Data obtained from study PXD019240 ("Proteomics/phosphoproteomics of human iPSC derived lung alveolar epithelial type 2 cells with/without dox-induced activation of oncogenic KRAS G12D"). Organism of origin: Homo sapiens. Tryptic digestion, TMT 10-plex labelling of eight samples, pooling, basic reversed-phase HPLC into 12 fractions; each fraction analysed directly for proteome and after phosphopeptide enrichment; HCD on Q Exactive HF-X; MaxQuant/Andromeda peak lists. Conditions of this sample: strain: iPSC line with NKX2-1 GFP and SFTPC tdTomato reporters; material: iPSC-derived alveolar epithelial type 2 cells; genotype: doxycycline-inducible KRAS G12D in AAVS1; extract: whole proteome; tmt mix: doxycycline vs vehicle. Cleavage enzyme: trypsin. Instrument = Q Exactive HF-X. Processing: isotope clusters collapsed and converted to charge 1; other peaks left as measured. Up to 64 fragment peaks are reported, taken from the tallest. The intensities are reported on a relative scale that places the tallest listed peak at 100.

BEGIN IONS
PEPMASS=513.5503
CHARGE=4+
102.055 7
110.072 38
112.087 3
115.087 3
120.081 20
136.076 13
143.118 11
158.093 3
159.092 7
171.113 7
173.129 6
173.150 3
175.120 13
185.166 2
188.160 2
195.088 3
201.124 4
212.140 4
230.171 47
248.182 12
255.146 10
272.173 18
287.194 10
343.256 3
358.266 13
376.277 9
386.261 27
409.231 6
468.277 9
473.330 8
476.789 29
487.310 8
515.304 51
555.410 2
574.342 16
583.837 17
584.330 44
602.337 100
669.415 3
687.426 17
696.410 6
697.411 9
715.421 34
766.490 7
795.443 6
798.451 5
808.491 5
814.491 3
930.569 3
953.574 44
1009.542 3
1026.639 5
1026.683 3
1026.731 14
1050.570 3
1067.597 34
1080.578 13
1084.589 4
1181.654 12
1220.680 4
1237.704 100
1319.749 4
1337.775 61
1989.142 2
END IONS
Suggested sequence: [+229.1629]-GVESIVAVDWK[+229.1629]HPR (99%)
PTMs: a TMT 6/10/11-plex tag on the N-terminus and a TMT 6/10/11-plex tag on K11 | Mass error: -0.4 ppm | Bonds covered: 13 of 13 | Source protein: Eukaryotic translation initiation factor 2D (EIF2D, P41214) | Location: 338-351 | Precursor neutral mass: 2050.172 Da
Peak identities:
602.34	b4
1237.70	y8
515.30	b3
230.17	tag ion
584.33	b4-H2O
110.07	immonium H
1067.60	y6
715.42	b5
476.79	y5^2+
386.26	b2
272.17	y2
583.84	y7^2+
687.43	a5
574.34	a4
175.12	y1
358.27	a2
143.12	int VA-CO
255.15	y2-NH3
287.19	b1
697.41	b5-H2O
468.28	y5-NH3^2+
487.31	a3
171.11	int VA
159.09	immonium W
102.06	immonium E
766.49	y4
409.23	y3
173.13	int SI-CO
1319.75	y9-NH3
1220.68	y8-NH3
201.12	int SI
1050.57	y6-NH3
158.09	y1-NH3
814.49	b6
112.09	immonium R-NH3